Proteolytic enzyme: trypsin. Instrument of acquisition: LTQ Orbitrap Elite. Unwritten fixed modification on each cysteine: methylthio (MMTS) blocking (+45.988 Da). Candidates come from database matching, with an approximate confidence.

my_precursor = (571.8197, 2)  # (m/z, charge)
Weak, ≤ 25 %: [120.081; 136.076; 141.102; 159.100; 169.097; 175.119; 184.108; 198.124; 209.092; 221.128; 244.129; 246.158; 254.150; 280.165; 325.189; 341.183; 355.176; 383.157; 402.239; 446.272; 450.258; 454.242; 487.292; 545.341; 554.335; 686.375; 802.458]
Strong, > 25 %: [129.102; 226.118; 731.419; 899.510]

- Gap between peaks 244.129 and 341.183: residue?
  The observed gap, 97.054, agrees with the residue mass of proline (P), 97.053.

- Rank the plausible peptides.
  DKPAWVSIAR 99%

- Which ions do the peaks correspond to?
  141.102 internal-PA-CO
169.097 internal-PA
175.119 y1+
226.118 b2-H2O+
244.129 b2+
246.158 y2+
341.183 b3+
355.176 internal-PAW
446.272 y4+
450.258 y8++
454.242 internal-PAWV
545.341 y5+
731.419 y6+
802.458 y7+
899.510 y8+

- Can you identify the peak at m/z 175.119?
  m/z 175.119 is labelled y1+, which refers to the last residue (R), charge 1+.

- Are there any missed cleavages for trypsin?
  Count: 0.